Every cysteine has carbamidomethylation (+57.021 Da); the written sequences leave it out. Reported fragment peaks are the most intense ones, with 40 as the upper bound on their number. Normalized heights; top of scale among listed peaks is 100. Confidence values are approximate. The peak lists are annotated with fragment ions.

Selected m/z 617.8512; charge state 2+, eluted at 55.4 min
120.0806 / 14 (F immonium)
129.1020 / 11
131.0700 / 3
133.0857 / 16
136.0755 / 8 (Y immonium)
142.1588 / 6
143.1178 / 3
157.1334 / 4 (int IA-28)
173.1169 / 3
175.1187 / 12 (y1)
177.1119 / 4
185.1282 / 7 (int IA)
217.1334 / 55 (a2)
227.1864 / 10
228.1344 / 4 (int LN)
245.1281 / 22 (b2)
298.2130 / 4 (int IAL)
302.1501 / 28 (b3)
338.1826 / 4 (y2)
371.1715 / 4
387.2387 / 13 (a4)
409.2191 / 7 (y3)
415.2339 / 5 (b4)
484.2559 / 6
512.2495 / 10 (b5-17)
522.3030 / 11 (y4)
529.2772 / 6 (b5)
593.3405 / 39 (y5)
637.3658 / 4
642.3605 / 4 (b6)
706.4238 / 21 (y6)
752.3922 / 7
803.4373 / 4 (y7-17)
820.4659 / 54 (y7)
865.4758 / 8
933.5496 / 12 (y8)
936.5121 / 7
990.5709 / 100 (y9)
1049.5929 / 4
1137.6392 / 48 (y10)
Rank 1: PFGLNIALAYR
Chance of being right: 0.99
Elemental formula: C59H91N15O14 | Precursor mass error: +0.7 ppm | Bond coverage: 10 of 10 | Taxon: Drosophila melanogaster | Precursor neutral mass: 1233.688 Da | Residues the ladder does not order: none

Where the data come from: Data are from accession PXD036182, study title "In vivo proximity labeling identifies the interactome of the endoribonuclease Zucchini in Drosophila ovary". Taxonomy: Drosophila melanogaster. The sample: material: ovary; extract: streptavidin-enriched biotinylated peptides. Proteolysis was carried out with trypsin. Peptides were fragmented with HCD and the spectra were recorded on Orbitrap Eclipse.